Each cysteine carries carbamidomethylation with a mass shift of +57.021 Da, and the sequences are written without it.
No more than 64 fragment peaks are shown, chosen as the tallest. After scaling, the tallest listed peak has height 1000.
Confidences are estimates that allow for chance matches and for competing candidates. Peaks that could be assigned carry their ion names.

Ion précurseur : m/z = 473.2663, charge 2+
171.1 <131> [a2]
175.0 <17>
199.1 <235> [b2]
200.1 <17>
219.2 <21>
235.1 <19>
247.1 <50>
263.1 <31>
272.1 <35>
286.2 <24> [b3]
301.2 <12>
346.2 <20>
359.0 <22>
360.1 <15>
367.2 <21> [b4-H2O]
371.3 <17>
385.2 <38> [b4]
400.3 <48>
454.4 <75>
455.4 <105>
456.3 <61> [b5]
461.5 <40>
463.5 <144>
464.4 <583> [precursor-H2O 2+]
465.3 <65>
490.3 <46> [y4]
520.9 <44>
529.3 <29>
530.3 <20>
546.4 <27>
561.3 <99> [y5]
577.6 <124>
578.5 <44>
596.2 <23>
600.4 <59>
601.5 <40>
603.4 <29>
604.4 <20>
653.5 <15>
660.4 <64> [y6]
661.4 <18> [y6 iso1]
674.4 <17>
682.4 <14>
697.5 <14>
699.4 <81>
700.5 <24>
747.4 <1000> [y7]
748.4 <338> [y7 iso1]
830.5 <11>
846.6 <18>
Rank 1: VVSVADVEK
Posterior probability: 0.99
PTMs: none
Calculated mass: 944.5179 Da
Precursor error: +0.2 ppm
Residues the ladder does not order: D6-K9

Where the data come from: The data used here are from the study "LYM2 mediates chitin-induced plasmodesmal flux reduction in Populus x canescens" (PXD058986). Taxon: Populus tremula x Populus alba. Recorded for this sample: strain: INRA 717-1B4; material: leaf; extract: chitin bead affinity pull-down, SDS-PAGE gel slice in-gel tryptic digest. Cleaved with trypsin. MS/MS acquired on LTQ Orbitrap Velos. Fragments were measured at unit resolution, so match them within 0.5 m/z.